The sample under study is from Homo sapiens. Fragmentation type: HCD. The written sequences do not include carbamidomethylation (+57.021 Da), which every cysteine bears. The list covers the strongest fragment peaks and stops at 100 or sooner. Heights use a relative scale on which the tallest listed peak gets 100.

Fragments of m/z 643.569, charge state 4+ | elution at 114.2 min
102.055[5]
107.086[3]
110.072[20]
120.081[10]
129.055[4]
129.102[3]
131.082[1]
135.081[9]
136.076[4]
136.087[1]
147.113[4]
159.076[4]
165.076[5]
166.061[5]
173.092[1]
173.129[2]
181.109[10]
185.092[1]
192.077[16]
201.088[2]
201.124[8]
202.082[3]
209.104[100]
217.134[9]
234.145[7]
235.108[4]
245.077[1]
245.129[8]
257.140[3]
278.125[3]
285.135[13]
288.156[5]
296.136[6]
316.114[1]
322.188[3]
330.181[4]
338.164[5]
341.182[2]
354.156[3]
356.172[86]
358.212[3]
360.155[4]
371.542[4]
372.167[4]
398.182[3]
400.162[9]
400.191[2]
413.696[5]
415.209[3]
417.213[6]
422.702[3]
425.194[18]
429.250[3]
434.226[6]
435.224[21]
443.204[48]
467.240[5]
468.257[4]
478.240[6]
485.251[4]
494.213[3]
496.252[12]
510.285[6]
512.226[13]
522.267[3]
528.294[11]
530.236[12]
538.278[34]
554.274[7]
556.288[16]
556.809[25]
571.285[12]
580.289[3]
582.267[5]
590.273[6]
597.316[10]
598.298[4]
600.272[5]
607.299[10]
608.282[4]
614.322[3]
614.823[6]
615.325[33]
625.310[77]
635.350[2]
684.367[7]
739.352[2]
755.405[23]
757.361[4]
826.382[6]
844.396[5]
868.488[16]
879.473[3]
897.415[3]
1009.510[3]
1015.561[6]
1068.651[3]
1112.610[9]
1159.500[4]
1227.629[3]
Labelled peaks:
147.113 y1 +K
234.145 y2 +S
434.226 y4 +AE
571.285 y5 +H
684.367 y6 +I
755.405 y7 +A
868.488 y8 +I
1015.561 y9 +F
1112.610 y10 +P
556.809 y10++
371.542 y10+++
1227.629 y11 +D
614.322 y11++
129.102 y1-H2O
173.092 y3-H2O++
209.104 y4-NH3++
288.156 internal SIS
316.114 internal AED
322.188 internal AIH
354.156 internal HFS-H2O
356.172 internal AHF
358.212 internal PFI
360.155 internal DPF
372.167 internal HFS
429.250 internal PFIA
435.224 internal FSIS
443.204 internal AHFS
485.251 internal HFSI
102.055 E immonium
110.072 H immonium
120.081 F immonium
Rank 1: DGKAHFSISNSAEDPFIAIHAESK
Reliability: 0.90
Modifications: none; Explained intensity: 46%; Cleavages seen: 10 of 23; Precursor neutral mass: 2570.247 Da; Order not fixed by the main ion series: D1-E13, A21-E22